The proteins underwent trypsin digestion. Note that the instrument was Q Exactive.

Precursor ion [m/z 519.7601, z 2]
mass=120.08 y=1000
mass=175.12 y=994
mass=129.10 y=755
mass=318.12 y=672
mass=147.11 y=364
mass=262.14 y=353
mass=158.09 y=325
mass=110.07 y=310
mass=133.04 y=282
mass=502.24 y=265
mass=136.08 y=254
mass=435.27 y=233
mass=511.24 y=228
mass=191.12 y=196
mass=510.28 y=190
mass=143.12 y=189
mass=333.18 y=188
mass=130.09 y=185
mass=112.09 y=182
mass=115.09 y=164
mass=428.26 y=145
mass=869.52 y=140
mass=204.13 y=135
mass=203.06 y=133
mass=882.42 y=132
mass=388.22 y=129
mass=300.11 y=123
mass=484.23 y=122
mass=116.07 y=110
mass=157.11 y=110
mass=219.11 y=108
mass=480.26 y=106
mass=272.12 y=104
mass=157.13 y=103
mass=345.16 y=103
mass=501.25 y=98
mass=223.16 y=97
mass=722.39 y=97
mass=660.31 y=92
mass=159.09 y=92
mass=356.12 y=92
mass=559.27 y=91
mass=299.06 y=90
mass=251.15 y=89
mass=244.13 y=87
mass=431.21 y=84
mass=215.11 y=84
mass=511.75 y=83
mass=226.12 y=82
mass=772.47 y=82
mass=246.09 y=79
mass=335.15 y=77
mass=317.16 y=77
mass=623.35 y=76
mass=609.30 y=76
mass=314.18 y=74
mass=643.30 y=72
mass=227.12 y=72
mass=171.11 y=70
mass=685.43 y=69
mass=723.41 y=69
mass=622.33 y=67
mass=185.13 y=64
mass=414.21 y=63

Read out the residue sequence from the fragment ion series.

The uncharged mass of the precursor at m/z 519.7601 (2+) is 1037.506 Da.

Beginning at water plus a proton (19.018), read the y ions from the C-terminus:
y1 175.12: +156.10 = R
y? 480.26: +305.14 = a gap of unknown composition
y? 609.30: +129.04 = E
y? 722.39: +113.09 = L/I
y? 882.42: +160.03 = C(+57.02)
Gap between the last y ion and the whole peptide (MH+): 156.09 = R

b series, reading in from the N-terminus, initial value a proton (1.007):
b? 559.27: +558.26 = a gap of unknown composition
b? 660.31: +101.04 = T
How far from the last b ion to MH+ minus water? 360.19 = a gap of unknown composition

From b 660.31, y 175.12 and the neutral mass: 204.09 = a gap (could be F + G, in either order)

These steps get as far as RC(cam)LET[204.09]R, leaving the gaps open. Read L as L or I.

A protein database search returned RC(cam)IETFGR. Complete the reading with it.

204.09 Da is FG, whose residues add up to 204.090.
Its calculated mass is 1037.508 Da, and the precursor gives 1037.506.

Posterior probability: 0.99
Ions assigned: 112.09 [imm(R-NH3)] | 120.08 [imm(F)] | 133.04 [imm(C(cam))] | 157.11 [y1-H2O] | 158.09 [y1-NH3] | 175.12 [y1] | 215.11 [y2-NH3] | 300.11 [b2-NH3] | 480.26 [y4] | 559.27 [b4] | 609.30 [y5] | 660.31 [b5] | 722.39 [y6] | 882.42 [y7]